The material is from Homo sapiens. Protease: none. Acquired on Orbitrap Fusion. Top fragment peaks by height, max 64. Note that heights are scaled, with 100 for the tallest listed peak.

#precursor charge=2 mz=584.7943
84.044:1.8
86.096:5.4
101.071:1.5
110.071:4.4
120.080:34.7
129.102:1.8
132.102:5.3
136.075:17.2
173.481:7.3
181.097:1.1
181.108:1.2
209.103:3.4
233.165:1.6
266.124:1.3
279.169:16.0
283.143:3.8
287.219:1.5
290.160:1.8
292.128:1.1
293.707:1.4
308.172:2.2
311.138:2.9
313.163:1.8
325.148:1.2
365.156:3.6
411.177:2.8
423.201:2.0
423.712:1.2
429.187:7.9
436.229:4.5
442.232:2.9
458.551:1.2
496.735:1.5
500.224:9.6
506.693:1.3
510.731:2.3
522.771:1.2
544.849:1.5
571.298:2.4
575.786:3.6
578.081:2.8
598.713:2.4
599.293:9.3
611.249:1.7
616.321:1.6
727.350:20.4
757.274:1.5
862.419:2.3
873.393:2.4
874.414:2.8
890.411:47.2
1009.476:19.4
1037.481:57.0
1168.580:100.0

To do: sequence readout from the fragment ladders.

The precursor appears at m/z 584.7943 with charge 2+; its neutral mass is 1167.574 Da.

For the y series, read from the C-terminus and start from water plus a proton (19.018):
y1 132.102: +113.084 = L/I
y2 279.169: +147.067 = F
y3 442.232: +163.063 = Y
End of the y ladder to MH+: 726.35 = residues not identified by this step

b series | from N-terminus | start H+ (1.007):
b2 292.128: +291.121 = possibly Q + Y
b3 429.187: +137.059 = H
b4 500.224: +71.037 = A
b5 599.293: +99.069 = V
b6 727.350: +128.057 = Q
b7 890.411: +163.061 = Y
b8 1037.481: +147.070 = F
Whole peptide (MH+, less water) minus the last b ion: 113.09 = L/I

Reading, N- to C-terminus: (291.121 Da)HAVQYFL (unresolved stretches are given as masses). Each L may be isoleucine.

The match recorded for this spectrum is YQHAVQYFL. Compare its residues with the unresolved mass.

Gap 291.121 -> YQ (291.122)
Calculated mass 1167.571 Da; observed 1167.574 Da.

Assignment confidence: firm, 99%
Ion assignments: 132.10 [y1]; 279.17 [y2]; 442.23 [y3]; 292.13 [b2]; 429.19 [b3]; 500.22 [b4]; 599.29 [b5]; 727.35 [b6]; 890.41 [b7]; 1037.48 [b8]; 411.18 [b3-18]; 873.39 [b7-17]; 510.73 [b8-17^2]; 571.30 [a5]; 862.42 [a7]; 575.79 [parent-18^2]; 1168.58 [parent]; 181.11 [internal-HA-28]; 209.10 [internal-HA]; 266.12 [internal-QH]; 283.14 [internal-YF-28]; 308.17 [internal-HAV]; 311.14 [internal-YF]; 436.23 [internal-QHAV]; 84.04 [imm Q-17]; 86.10 [imm L/I]; 101.07 [imm Q]; 110.07 [imm H]; 120.08 [imm F]; 136.08 [imm Y]